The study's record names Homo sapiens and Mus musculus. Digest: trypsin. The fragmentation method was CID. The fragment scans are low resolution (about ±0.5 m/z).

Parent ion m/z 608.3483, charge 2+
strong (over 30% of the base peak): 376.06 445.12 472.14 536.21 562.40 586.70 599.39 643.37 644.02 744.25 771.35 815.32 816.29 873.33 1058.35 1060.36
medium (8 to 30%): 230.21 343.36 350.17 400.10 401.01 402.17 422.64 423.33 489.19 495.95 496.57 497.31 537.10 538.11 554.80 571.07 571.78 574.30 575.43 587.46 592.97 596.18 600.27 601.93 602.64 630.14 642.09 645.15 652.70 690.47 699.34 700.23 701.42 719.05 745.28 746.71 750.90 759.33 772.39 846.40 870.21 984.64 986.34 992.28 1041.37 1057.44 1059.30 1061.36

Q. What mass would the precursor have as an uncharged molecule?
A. Multiplying (m/z − 1.00728) by 2 gives a neutral mass of 1214.682 Da.

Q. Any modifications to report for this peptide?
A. Yes, the peptide is modified: a TMT 6/10/11-plex tag on the N-terminus.

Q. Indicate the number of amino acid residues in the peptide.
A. Number of residues: 9.

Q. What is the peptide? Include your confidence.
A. [TMT6plex]-LEVAEVNGR
Assignment confidence: 0.99

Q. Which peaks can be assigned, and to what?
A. 445.12 = y4, 472.14 = b2, 574.30 = y5, 599.39 = precursor-H2O 2+, 744.25 = y7, 745.28 = y7 isotope, 771.35 = b5, 772.39 = b5 isotope, 873.33 = y8, 1041.37 = b8

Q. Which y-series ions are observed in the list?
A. y4, y5, y7 and y8.